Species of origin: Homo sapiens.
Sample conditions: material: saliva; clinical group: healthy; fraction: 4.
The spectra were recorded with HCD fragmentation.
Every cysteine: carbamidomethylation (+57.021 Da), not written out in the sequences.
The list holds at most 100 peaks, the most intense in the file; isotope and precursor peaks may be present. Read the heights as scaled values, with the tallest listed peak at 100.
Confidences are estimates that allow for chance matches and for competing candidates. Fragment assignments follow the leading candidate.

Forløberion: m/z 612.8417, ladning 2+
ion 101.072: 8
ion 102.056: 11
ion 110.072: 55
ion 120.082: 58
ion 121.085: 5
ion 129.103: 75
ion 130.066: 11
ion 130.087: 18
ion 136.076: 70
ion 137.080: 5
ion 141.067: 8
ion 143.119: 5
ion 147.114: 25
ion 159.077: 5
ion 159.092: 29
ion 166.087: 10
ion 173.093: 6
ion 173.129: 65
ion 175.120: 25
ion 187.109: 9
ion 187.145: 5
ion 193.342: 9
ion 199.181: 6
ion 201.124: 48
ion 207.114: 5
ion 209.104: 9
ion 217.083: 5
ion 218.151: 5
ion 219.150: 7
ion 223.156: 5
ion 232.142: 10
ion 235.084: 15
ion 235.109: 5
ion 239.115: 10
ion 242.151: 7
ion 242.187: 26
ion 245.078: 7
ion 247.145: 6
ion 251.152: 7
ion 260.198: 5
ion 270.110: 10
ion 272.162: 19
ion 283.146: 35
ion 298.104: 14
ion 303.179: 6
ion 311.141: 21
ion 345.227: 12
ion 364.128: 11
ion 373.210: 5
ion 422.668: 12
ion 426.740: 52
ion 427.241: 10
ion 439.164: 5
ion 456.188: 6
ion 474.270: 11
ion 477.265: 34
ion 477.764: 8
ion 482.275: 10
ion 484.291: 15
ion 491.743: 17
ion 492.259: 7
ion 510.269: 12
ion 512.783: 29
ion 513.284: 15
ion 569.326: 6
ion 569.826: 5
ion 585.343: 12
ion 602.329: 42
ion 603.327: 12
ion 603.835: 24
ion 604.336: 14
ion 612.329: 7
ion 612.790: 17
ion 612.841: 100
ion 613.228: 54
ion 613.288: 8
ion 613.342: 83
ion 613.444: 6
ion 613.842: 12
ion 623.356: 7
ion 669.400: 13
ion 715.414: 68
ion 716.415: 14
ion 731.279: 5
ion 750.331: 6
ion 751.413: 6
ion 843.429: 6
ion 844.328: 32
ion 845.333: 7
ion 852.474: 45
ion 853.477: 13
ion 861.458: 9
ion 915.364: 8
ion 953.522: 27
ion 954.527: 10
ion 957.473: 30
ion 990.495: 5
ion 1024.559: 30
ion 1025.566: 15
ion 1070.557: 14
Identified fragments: immonium Q = 101.072, immonium E = 102.056, immonium H = 110.072, int AT = 173.093, a2+ = 173.129, y1+ = 175.120, b2+ = 201.124, int HL-CO = 223.156, y2+ = 232.142, int TH = 239.115, int LQ = 242.151, int HL = 251.152, b3+ = 272.162, b6-H2O++ = 303.179, y3+ = 345.227, b4+ = 373.210, y7++ = 426.740, y7++ iso1 = 427.241, y4+ = 474.270, y8++ = 477.265, y8++ iso1 = 477.764, a5+ = 482.275, b5-H2O+ = 492.259, b5+ = 510.269, y9++ = 512.783, y9++ iso1 = 513.284, y10++ = 569.326, y10++ iso1 = 569.826, y5+ = 602.329, y5+ iso1 = 603.327, prec-H2O++ = 603.835, prec-H2O++ iso1 = 604.336, prec++ = 612.841, prec++ iso1 = 613.342, prec++ iso2 = 613.842, b6+ = 623.356, y6+ = 715.414, y6+ iso1 = 716.415, b7+ = 751.413, y7+ = 852.474, y7+ iso1 = 853.477, y8+ = 953.522, y8+ iso1 = 954.527, y9+ = 1024.559, y9+ iso1 = 1025.566
Call: SLATHLQELGR
Confidence in the match: near certain, 99%
Chemical formula: C52H89N17O17 | Precursor error: +5.4 ppm | Bonds covered: 10 of 10 | Precursor neutral mass: 1223.669 Da | Residues the ladder does not order: none